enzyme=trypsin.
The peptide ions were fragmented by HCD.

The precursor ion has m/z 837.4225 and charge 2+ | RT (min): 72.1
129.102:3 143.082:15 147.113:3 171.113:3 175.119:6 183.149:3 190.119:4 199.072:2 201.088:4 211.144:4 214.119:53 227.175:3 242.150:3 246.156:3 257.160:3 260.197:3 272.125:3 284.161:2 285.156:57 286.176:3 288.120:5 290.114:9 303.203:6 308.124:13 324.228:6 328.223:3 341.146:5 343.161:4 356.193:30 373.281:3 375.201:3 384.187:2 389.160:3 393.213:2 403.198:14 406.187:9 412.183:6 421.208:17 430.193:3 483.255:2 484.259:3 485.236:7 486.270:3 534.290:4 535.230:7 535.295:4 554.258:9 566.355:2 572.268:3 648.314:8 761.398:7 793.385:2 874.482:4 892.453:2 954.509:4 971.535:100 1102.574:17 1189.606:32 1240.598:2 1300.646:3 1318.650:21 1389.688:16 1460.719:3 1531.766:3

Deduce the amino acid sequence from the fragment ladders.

The precursor ion at m/z 837.4225 carries charge 2+, so its neutral mass is 1672.830 Da.

y ladder from the C-terminus, baseline water + proton = 19.018:
y1 175.119: +156.101 = R
y2 246.156: +71.037 = A
y3 406.187: +160.031 = C(+57.02)
y4 535.230: +129.043 = E
y5 648.314: +113.084 = L/I
y6 761.398: +113.084 = L/I
y7 874.482: +113.084 = L/I
y8 971.535: +97.053 = P
y9 1102.574: +131.039 = M
y10 1189.606: +87.032 = S
y11 1318.650: +129.044 = E
y12 1389.688: +71.038 = A
y13 1460.719: +71.031 = A
y14 1531.766: +71.047 = A
Gap from the last y ion to MH+: 142.07 = possibly A + A

In the b series, reading runs from the N-terminus and begins at a proton (1.007):
b 143.082: +142.075 = possibly A + A
b 214.119: +71.037 = A
b 285.156: +71.037 = A
b 356.193: +71.037 = A
b 485.236: +129.043 = E
b 572.268: +87.032 = S

Together the steps give <gap 142.075>AAAESMPLLLEC[+57.0215]AR, with each open stretch written as its mass. Read L as L or I.

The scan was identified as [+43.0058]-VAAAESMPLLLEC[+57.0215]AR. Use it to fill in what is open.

- [+43.0058]-V: calculated 142.074, observed 142.075
Calculated mass 1672.828 Da; observed 1672.830 Da.

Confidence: 99%
Explained peaks:
  971.54 y8
  285.16 b3
  214.12 b2
  1189.61 y10
  356.19 b4
  1318.65 y11
  1102.57 y9
  1389.69 y12
  143.08 b1
  554.26 b6-18
  406.19 y3
  648.31 y5
  535.23 y4
  761.40 y6
  485.24 b5
  175.12 y1
  324.23 int PLL
  288.12 int AES
  343.16 int AAAE
  874.48 y7
  211.14 int PL
  954.51 y8-17
  201.09 int AE
  246.16 y2
  257.16 a3
  1460.72 y13
  486.27 y8(2+)
  227.18 int LL
  1300.65 y11-18
  1531.77 y14
  272.13 int AAE
  183.15 int PL-28
  389.16 y3-17
  572.27 b6
  566.36 int PLLLE